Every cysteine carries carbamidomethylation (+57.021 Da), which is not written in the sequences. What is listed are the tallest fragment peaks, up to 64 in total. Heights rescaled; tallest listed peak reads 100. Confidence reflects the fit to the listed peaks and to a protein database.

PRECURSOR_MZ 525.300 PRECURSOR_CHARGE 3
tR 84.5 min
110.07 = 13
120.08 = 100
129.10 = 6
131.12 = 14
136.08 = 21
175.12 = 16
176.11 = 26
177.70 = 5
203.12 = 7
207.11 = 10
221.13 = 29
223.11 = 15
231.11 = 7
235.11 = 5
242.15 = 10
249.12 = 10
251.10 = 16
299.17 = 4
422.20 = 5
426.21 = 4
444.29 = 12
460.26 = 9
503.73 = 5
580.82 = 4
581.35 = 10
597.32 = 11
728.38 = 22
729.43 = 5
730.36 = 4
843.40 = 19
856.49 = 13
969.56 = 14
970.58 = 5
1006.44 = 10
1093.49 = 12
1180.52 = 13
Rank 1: LQSYLLQFHGLVR
Posterior probability: 0.99
Close rivals: none found
Modifications: none
Molecular formula: C74H116N20O18
Calculated monoisotopic mass: 1572.8776 Da
Bond coverage: 6 of 12
Species: Homo sapiens
Order not shown by the fragments: L1-Q2, S3-L5, Q7-F8, G10-V12
Annotated peaks: 110.07 -> imm. H | 120.08 -> imm. F | 136.08 -> imm. Y | 175.12 -> y1+ | 223.11 -> internal SY-CO | 242.15 -> b2+ | 251.10 -> internal SY | 444.29 -> y4+ | 581.35 -> y5+ | 856.49 -> y7+ | 969.56 -> y8+

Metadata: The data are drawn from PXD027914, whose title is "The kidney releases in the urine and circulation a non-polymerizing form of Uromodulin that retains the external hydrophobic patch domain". This sample is of Homo sapiens origin. Sample details: material: urine; method: Orbitrap Exploris 480, FAIMS 3 compensation voltages, 180 min gradient. Enzyme used for proteolysis: trypsin. The data were collected using HCD fragmentation.